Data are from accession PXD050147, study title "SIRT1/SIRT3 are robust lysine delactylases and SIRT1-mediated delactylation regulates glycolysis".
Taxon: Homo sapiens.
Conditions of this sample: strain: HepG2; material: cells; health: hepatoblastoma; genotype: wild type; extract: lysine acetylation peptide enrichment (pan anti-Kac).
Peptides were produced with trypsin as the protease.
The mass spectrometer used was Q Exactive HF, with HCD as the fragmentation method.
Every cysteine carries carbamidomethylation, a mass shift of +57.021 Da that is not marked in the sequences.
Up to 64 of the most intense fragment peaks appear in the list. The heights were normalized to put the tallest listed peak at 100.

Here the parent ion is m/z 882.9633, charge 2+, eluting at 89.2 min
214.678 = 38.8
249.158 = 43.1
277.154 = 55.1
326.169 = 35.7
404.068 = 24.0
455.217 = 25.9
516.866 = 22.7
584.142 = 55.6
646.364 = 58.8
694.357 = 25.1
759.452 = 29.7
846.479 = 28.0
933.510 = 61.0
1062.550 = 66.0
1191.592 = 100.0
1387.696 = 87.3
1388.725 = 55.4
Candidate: IYTPVEESSIGK[Acetyl]FPR, probability 99%
Mods: acetylation on K12 | Elemental formula: C81H125N19O25 | Precursor error: +1.5 ppm | Matched intensity: 73% | Cleavages seen: 8 of 14 | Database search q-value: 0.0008 | Organism: Homo sapiens | Precursor neutral mass: 1763.912 Da | Residues whose order the peaks leave open: I1-Y2, P4-V5, G11-R15
Matched peaks: y5 = 646.36, y6 = 759.45, y7 = 846.48, y8 = 933.51, y9 = 1062.55, y10 = 1191.59, y12 = 1387.70, y12^2 = 694.36, b2 = 277.15, a2 = 249.16, int(PVE) = 326.17